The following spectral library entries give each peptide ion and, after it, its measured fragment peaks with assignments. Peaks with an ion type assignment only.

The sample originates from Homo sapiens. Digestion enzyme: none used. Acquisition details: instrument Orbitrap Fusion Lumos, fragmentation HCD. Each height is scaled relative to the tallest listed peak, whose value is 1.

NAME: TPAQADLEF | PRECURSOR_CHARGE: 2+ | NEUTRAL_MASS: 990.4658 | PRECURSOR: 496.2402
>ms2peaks
- 120.0808 [0.89] (immonium F)
- 166.0863 [1.00] (y1)
- 277.1182 [0.22] (y2-H2O)
- 297.1557 [0.17] (internal-PAQ)
- 398.2020 [0.14] (b4)
- 483.2222 [0.14] (internal-PAQAD)
- 584.2678 [0.40] (b6)
- 669.3591 [0.13] (a7)
- 679.3398 [0.12] (b7-H2O)
- 697.3514 [0.18] (b7)
- 826.3950 [0.14] (b8)
Confidence: 0.98

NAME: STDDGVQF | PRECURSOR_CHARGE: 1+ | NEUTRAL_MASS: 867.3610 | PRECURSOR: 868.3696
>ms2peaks
- 166.0861 [0.09] (y1)
- 189.0868 [0.16] (b2)
- 272.1240 [0.17] (internal-DGV)
- 276.1342 [1.00] (y2-H2O)
- 285.1555 [0.10] (internal-GVQ)
- 288.0823 [0.35] (internal-DDG)
- 294.1447 [0.33] (y2)
- 304.1143 [0.08] (b3)
- 387.1506 [0.17] (internal-DDGV)
- 401.1296 [0.13] (b4-H2O)
- 419.1406 [0.19] (b4)
- 458.1516 [0.41] (b5-H2O)
- 476.1619 [0.32] (b5)
- 547.2360 [0.42] (a6)
- 557.2206 [0.19] (b6-H2O)
- 575.2308 [0.18] (b6)
Confidence: 0.99

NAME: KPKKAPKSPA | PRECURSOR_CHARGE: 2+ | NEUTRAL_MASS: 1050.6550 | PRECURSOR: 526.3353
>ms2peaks
- 187.1076 [1.00] (y2)
- 226.1550 [0.18] (b2)
- 274.1397 [0.25] (y3)
- 354.2496 [0.06] (b3)
- 389.7674 [0.16] (b7^2)
- 433.2858 [0.14] (b8^2)
- 462.2872 [0.23] (y9^2)
- 481.8086 [0.08] (b9^2)
- 482.3111 [0.08] (b9^2+i)
- 482.3463 [0.06] (b4)
- 499.2867 [0.17] (y5)
- 517.3276 [0.20] (parent-H2O^2)
- 517.8271 [0.23] (parent-NH3^2)
- 553.3843 [0.11] (b5)
- 650.4308 [0.06] (b6)
- 698.4184 [0.11] (y7)
- 778.5301 [0.29] (b7)
- 826.5168 [0.10] (y8)
- 847.5515 [0.12] (b8-H2O)
- 865.5618 [0.45] (b8)
- 923.5664 [0.21] (y9)
Confidence: 0.99